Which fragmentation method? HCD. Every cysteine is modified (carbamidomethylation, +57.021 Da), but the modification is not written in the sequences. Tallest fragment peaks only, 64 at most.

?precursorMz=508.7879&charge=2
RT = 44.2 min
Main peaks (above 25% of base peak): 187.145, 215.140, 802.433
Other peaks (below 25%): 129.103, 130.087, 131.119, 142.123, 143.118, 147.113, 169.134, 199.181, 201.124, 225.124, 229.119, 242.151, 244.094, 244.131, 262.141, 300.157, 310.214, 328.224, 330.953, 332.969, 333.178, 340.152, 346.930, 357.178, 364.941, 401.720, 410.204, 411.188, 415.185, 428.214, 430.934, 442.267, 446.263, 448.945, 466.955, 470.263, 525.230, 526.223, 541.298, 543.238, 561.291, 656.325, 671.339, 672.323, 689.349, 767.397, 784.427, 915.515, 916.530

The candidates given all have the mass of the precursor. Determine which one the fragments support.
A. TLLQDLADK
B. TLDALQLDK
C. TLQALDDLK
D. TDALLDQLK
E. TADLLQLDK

TLLQDLADK, labeled A.

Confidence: 0.99
Peaks accounted for: 147.113 -> y1 +K; 262.141 -> y2 +D; 333.178 -> y3 +A; 446.263 -> y4 +L; 561.291 -> y5 +D; 689.349 -> y6 +Q; 802.433 -> y7 +L; 401.720 -> y7²⁺; 915.515 -> y8 +L; 215.140 -> b2 +TL; 328.224 -> b3 +L; 129.103 -> y1-H2O; 130.087 -> y1-NH3; 244.131 -> y2-H2O; 671.339 -> y6-H2O; 672.323 -> y6-NH3; 784.427 -> y7-H2O; 310.214 -> b3-H2O; 187.145 -> a2; 201.124 -> int. DL-CO; 229.119 -> int. DL; 242.151 -> int. LQ; 244.094 -> int. QD; 300.157 -> int. DLA; 357.178 -> int. LQD; 415.185 -> int. DLAD; 428.214 -> int. QDLA; 470.263 -> int. LLQD